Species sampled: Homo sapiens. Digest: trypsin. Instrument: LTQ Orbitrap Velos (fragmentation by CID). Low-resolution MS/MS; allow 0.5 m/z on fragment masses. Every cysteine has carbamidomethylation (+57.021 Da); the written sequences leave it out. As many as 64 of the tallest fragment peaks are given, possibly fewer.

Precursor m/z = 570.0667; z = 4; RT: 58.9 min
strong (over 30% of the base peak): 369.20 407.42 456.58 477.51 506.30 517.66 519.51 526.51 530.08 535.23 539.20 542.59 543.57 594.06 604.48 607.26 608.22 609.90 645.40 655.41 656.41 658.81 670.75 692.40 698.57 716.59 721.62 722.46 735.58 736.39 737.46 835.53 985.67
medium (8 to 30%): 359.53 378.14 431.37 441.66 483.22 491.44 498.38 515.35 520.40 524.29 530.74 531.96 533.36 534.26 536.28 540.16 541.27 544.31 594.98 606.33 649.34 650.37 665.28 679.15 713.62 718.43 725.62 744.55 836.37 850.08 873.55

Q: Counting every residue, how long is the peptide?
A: A total of 20 residues.

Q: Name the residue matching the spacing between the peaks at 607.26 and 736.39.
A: Gap of 129.13 observed, consistent with residue mass 129.04 for glutamate (E).

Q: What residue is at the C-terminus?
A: The residue is arginine (R).

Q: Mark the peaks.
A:
m/z 369.20: y3
m/z 506.30: y4
m/z 607.26: y5
m/z 736.39: y6
m/z 835.53: y7
m/z 670.75: y11^2
m/z 735.58: y12^2
m/z 543.57: y14^3
m/z 850.08: y15^2
m/z 650.37: b6
m/z 665.28: b12^2
m/z 718.43: y6-H2O
m/z 698.57: y18^3 or b19^3
m/z 608.22: y5 isotope
m/z 737.46: y6 isotope
m/z 836.37: y7 isotope

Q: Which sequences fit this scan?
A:
- ALEK[Label:13C(6)15N(2)]EAASEK[Label:13C(6)15N(2)]QQLVETHLAR[Label:13C(6)15N(4)] (prob. 99%)

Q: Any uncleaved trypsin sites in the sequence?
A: None.

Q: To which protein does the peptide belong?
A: Amyloid beta precursor like protein 2 (APLP2, Q06481), residues 440 to 459.

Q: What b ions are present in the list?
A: b6 and b12.

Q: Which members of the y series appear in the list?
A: y3, y4, y5, y6, y7, y11, y12, y14 and y15.